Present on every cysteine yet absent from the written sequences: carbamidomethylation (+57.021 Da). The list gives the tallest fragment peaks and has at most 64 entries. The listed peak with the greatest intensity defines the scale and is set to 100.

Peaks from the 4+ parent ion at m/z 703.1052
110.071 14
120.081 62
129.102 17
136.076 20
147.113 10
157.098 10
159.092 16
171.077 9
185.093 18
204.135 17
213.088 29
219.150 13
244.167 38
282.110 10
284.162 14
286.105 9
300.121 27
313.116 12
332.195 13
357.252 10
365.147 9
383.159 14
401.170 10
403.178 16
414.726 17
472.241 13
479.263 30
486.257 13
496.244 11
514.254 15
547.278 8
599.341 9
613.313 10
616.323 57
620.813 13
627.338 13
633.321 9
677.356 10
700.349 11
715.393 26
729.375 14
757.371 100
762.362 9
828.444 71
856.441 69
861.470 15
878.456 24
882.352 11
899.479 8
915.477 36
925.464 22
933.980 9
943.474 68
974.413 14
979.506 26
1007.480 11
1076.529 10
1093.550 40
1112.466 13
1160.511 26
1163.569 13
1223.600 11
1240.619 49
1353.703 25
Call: MDRPLSGVSPDSTLLFNTYVHFQGK, confident
Elemental formula: C126H193N33O38S
Explained intensity: 77%
Bonds covered: 17 of 24
From protein: Angiotensinogen (AGT, A0A6J2D9B9)
Peak identities: 757.371 b7+, 828.444 a8+, 856.441 b8+, 943.474 b9+, 120.081 Imm-F, 616.323 y5+, 1240.619 y10+, 1093.550 y9+, 915.477 a9+, 479.263 y4+, 213.088 internal-PD, 300.121 internal-SPD, 715.393 y6+, 979.506 y8+, 1353.703 y11+, 878.456 y7+, 925.464 b9-H2O+, 136.076 Imm-Y, 185.093 internal-SP, 204.135 y2+, 129.102 y1-H2O+, 403.178 b3+, 514.254 internal-PDSTL, 110.071 Imm-H, 729.375 a7+, 284.162 internal-VSP, 332.195 y3+, 472.241 b9++, 620.813 y10++, 627.338 internal-PDSTLL, 700.349 b6+, 1223.600 y10-NH3+, 147.113 y1+, 282.110 internal-SPD-H2O, 1076.529 y9-NH3+, 157.098 internal-GV, 613.313 b5+, 677.356 y11++, 401.170 internal-PDST, 933.980 y16++, 547.278 y9++

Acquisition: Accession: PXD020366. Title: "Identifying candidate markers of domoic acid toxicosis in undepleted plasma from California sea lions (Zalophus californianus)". The biological material was derived from Zalophus californianus. Re-analysis of undepleted plasma from California sea lions with or without chronic domoic acid toxicosis, to find candidate protein markers of the disease. 31 plasma samples (14 with toxicosis, 17 without) were analysed in randomized order by label-free shotgun proteomics, with a pooled sample as technical replicate. The sample: material: plasma, undepleted. Digested with trypsin. The experiment used Orbitrap Fusion Lumos as its mass spectrometer.